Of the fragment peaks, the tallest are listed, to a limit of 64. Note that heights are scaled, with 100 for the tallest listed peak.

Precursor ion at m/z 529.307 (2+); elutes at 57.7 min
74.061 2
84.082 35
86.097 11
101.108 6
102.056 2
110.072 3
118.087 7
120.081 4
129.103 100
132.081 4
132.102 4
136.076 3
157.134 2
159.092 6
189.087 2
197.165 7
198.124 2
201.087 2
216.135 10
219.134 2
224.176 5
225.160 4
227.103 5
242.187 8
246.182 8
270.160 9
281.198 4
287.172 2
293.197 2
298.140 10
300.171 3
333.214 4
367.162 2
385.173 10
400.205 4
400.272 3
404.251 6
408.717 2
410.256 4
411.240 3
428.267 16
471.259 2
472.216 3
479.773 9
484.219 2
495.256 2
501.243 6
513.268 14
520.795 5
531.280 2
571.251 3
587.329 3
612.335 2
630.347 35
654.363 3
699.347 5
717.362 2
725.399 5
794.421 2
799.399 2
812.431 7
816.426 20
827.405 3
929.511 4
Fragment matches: 118.087 = y1 +V, 246.182 = y2 +K, 333.214 = y3 +S, 404.251 = y4 +A, 630.347 = y6 +PE, 816.426 = y7 +W, 408.717 = y7^2+, 929.511 = y8 +L, 242.187 = b2 +KL, 428.267 = b3 +W, 654.363 = b5 +PE, 725.399 = b6 +A, 812.431 = b7 +S, 612.335 = y6-H2O, 799.399 = y7-NH3, 400.205 = y7-NH3^2+, 224.176 = b2-H2O, 225.160 = b2-NH3, 410.256 = b3-H2O, 411.240 = b3-NH3, 794.421 = b7-H2O, 101.108 = a1, 400.272 = a3, 520.795 = precursor-NH3^2+, 287.172 = ASK internal, 298.140 = PEA internal, 385.173 = PEAS internal, 484.219 = WPEA internal, 513.268 = PEASK internal, 84.082 = immonium K-NH3, 86.097 = immonium L/I, 102.056 = immonium E, 159.092 = immonium W
Best match: KLWPEASKV
Chance of being right: 99%
Molecular formula: C50H80N12O13 | Calculated mass: 1056.5968 Da | Bonds covered: 7 of 8 | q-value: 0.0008 | Protein match: Sacsin (SACS, Q9NZJ4) | Protein positions: 533-541 | Measured neutral mass: 1056.599 Da | Order taken from the database: P4-E5

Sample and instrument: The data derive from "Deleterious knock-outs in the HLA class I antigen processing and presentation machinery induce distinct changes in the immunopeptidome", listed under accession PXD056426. This one is from Homo sapiens. Conditions of this sample: strain: HAP1; material: cultured cells; extract: HLA class I immunopeptides (W6/32 immunoprecipitation). The experiment did not involve protease digestion of the sample. Data were collected with HCD fragmentation on Q Exactive HF.